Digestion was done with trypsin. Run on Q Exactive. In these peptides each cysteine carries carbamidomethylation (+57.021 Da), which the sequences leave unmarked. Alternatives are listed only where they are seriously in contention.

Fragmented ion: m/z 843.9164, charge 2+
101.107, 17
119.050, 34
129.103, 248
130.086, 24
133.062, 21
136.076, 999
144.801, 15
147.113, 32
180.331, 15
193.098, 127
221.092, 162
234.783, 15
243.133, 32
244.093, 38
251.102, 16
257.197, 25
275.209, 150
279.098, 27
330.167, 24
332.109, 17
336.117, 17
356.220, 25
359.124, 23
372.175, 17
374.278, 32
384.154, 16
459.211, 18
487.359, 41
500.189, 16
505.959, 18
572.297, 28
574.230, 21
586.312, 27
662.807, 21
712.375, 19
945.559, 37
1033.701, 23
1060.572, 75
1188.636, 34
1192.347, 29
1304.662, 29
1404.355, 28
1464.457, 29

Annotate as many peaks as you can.
immonium K = 101.107; y1-H2O = 129.103; y1-NH3 = 130.086; immonium Y = 136.076; y1 = 147.113; a2 = 193.098; b2 = 221.092; EL internal = 243.133; DQ internal = 244.093; YD-CO internal = 251.102; y2-H2O = 257.197; y2 = 275.209; YD internal = 279.098; SEL internal = 330.167; DSE internal = 332.109; GYD internal = 336.117; LEL internal = 356.220; ELE internal = 372.175; y3 = 374.278; b3 = 384.154; SELE internal = 459.211; y4 = 487.359; y10-NH3 2+ = 586.312; y8 = 945.559; y10 = 1188.636

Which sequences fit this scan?
- YGYDQDSELELVKK, very strong, 99%